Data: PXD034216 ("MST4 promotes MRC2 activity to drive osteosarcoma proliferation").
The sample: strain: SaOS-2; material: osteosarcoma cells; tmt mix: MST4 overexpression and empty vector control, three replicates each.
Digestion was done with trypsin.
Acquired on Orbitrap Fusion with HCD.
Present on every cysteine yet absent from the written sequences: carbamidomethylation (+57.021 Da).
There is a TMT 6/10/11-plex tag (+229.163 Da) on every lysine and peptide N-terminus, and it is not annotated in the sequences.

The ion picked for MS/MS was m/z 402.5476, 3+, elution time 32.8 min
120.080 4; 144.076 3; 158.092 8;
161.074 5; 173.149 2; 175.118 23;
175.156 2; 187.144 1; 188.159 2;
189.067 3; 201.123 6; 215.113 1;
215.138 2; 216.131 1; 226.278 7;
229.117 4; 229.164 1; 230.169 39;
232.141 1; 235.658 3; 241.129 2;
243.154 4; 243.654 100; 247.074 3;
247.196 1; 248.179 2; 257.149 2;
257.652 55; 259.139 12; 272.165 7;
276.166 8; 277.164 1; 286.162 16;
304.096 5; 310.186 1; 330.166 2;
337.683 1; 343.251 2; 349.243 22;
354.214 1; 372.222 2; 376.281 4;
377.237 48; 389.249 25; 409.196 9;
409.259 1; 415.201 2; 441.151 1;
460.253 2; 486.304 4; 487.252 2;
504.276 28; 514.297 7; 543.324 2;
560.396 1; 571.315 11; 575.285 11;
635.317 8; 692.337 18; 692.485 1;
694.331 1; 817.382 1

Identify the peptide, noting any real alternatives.
FHGMDLTR - very high

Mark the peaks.
* 120.080 = imm(F)
* 158.092 = y1-NH3
* 161.074 = int(GM-CO)
* 175.118 = y1
* 187.144 = int(LT-CO)
* 189.067 = int(GM)
* 201.123 = int(DL-CO)
* 215.138 = int(LT)
* 229.117 = int(DL)
* 230.169 = intact tag
* 247.074 = int(MD)
* 257.652 = b2^2+
* 259.139 = y2-NH3
* 276.166 = y2
* 286.162 = b3^2+
* 304.096 = int(GMD)
* 330.166 = int(DLT)
* 349.243 = a1
* 372.222 = y3-NH3
* 377.237 = b1
* 389.249 = y3
* 409.196 = b5^2+
* 415.201 = y7^2+
* 441.151 = int(HGMD)
* 486.304 = a2
* 487.252 = y4-NH3
* 504.276 = y4
* 514.297 = b2
* 543.324 = a3
* 571.315 = b3
* 635.317 = y5
* 692.337 = y6
* 817.382 = b5